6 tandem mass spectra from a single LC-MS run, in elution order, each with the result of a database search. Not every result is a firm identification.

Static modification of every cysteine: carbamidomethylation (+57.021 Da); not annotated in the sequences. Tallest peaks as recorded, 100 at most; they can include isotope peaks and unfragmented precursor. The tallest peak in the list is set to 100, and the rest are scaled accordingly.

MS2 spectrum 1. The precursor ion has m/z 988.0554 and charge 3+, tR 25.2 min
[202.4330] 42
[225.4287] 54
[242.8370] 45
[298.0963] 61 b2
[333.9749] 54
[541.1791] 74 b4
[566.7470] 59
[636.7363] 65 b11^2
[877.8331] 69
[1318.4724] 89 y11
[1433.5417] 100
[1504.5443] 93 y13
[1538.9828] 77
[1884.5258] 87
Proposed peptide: HCDQPSTATNCAIAN(deam)GGCDHECQNNK isolated at M+2 [0.55]
Measured neutral mass: 2961.144 Da (M+2 peak)

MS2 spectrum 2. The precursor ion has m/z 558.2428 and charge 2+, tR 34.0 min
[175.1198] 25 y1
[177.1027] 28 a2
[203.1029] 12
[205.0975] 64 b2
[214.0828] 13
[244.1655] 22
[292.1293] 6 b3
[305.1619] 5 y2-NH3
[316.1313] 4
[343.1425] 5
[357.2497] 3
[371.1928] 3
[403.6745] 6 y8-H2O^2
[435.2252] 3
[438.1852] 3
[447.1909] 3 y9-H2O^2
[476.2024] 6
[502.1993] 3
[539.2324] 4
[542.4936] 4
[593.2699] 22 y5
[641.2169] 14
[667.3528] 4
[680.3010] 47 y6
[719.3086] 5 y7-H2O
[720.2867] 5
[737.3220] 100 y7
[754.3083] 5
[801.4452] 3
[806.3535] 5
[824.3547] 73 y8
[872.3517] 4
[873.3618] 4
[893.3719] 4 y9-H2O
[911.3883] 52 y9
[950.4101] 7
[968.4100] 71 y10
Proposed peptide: FGSSGSD(-h2o)SSFR [0.65]; alternatively FGSSGSDS(-h2o)SFR [0.10]; alternatively FGSSGSDSS(-h2o)FR [0.10]
Measured neutral mass: 1114.471 Da

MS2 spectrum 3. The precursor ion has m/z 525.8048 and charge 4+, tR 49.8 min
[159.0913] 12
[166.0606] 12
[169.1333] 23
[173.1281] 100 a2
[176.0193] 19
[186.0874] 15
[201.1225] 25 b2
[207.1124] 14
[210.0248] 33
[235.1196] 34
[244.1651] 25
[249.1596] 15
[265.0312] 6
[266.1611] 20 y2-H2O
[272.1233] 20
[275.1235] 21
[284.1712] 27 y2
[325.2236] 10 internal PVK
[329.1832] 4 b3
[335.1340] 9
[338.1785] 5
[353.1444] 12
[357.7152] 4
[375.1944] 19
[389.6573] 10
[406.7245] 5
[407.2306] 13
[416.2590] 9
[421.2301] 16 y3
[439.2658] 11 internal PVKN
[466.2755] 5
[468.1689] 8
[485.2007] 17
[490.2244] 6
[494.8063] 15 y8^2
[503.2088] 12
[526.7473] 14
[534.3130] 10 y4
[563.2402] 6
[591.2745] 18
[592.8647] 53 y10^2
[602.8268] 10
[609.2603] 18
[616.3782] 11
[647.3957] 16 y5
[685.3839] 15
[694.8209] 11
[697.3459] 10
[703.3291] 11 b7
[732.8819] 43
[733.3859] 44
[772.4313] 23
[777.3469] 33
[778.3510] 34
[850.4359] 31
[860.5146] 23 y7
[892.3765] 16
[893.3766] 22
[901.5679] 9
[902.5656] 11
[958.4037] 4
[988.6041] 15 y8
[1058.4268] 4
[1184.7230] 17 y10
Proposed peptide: TVQGTTDIVPVKNVIIHHK isolated at M+1 [0.99]
Measured neutral mass: 2099.190 Da (M+1 peak)

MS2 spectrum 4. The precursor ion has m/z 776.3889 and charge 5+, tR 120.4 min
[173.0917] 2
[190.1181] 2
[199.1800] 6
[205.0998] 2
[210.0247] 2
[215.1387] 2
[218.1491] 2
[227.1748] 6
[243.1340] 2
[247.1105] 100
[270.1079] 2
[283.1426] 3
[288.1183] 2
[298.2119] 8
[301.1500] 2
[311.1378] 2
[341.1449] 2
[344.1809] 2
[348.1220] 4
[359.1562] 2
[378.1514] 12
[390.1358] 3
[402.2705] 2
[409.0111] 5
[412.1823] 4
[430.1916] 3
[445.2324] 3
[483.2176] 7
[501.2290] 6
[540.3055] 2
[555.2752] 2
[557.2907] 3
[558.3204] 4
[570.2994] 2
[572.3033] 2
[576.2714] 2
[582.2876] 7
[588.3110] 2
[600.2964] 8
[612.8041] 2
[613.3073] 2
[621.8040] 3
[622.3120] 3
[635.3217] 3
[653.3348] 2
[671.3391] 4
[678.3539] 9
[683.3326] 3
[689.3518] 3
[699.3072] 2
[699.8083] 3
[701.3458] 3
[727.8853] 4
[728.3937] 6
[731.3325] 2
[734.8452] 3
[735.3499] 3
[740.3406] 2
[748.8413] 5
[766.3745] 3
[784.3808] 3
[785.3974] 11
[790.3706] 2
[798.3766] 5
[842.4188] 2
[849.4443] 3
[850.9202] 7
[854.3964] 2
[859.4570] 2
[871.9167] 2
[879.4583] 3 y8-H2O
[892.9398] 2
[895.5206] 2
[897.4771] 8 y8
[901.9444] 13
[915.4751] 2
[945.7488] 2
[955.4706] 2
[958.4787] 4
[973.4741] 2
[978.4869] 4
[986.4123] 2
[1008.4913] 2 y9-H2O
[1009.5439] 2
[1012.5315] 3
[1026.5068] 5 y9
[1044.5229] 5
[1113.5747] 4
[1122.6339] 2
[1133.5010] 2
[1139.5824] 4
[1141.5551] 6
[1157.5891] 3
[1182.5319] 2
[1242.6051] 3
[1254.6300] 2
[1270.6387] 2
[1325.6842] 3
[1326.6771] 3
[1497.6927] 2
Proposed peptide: SLEGEGTSPNPSVHLALRLSTHHNLGM(ox)ESDHLNALK [0.30]
Measured neutral mass: 3876.908 Da

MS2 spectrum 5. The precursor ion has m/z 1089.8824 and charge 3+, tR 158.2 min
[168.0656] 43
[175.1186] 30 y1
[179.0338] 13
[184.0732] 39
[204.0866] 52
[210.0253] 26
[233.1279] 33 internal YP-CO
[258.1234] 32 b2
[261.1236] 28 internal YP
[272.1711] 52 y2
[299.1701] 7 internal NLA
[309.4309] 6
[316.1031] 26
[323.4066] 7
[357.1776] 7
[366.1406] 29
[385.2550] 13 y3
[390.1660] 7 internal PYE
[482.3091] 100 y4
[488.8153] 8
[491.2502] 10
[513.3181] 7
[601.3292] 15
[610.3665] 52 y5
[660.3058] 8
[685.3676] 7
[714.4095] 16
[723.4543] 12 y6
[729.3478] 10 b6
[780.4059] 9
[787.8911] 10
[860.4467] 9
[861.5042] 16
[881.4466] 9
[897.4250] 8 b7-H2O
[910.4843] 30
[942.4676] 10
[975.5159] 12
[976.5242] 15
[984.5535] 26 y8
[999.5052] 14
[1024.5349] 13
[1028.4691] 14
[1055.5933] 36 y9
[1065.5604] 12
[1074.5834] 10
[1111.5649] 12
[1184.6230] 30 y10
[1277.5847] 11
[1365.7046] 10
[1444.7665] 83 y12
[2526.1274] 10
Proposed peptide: AWLQETWVNLAMVDYPYEANFLQPLPR isolated at M+3 [0.85]
Measured neutral mass: 3266.625 Da (M+3 peak)

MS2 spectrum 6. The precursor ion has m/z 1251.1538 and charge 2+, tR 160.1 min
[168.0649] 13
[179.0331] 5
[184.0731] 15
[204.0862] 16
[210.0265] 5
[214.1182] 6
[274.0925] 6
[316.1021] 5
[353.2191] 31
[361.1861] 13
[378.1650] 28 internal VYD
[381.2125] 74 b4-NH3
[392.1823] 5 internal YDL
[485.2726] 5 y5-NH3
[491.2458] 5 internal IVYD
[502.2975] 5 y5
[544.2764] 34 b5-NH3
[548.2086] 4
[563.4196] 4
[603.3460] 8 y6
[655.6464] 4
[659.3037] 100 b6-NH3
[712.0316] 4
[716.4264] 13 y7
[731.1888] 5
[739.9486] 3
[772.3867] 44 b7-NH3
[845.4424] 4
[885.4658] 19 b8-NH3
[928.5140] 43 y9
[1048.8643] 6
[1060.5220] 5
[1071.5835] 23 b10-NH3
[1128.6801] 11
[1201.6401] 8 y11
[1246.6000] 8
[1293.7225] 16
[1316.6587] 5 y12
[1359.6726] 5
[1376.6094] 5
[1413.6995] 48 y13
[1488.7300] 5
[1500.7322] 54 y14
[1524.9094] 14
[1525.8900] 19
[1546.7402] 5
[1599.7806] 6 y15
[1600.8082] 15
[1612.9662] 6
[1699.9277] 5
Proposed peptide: QGIVYDLLVSPDCLPDLTQGGLK [0.90]
Measured neutral mass: 2500.293 Da

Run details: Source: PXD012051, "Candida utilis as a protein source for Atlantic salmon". The sample comes from Salmo salar. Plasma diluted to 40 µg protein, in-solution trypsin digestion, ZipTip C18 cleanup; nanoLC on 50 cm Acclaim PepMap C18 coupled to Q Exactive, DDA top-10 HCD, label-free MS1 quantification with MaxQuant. Sample details: material: blood plasma. Enzymatic digestion was performed using trypsin. Mass spectrometer used: Q Exactive.